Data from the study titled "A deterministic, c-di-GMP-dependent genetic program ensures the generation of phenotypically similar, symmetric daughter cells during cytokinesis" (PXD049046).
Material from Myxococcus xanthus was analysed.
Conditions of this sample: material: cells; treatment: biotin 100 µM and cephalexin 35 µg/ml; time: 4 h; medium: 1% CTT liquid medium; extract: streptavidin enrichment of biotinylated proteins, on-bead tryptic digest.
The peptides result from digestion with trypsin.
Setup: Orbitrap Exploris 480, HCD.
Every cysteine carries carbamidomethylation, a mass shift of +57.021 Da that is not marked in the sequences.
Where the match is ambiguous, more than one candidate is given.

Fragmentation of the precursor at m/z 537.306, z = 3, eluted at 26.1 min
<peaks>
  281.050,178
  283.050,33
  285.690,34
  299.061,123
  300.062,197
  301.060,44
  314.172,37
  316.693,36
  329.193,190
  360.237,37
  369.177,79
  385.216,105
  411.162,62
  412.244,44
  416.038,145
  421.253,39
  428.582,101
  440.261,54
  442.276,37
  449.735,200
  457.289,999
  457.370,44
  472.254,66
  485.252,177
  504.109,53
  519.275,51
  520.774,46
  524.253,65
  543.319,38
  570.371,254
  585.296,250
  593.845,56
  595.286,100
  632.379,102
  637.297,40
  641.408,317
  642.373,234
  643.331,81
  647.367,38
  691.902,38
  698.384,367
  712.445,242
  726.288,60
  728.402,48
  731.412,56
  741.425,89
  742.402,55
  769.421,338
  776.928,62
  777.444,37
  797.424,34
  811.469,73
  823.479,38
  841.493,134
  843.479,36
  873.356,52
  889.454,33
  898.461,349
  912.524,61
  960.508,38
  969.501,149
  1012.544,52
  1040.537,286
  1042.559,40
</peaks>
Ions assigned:
y3	360.237
y4	457.289
y5	570.371
y5²⁺	285.690
y6	641.408
y7	712.445
y8	841.493
y8²⁺	421.253
y9	912.524
b5	585.296
b6	698.384
b7	769.421
b7²⁺	385.216
b8	898.461
b8²⁺	449.735
b9	969.501
b9²⁺	485.252
b10	1040.537
b10²⁺	520.774
y4-NH3	440.261
y8-H2O	823.479
y8-H2O²⁺	412.244
a7	741.425
a10	1012.544
internal-ELA	314.172
Best hit: RLGEELAEAALPGRK
Certainty: 0.99
Next best: none
Chemical formula: C69H120N22O22
Cleavages seen: 8 of 14
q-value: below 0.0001
Order taken from the database: R1-E5, G13-K15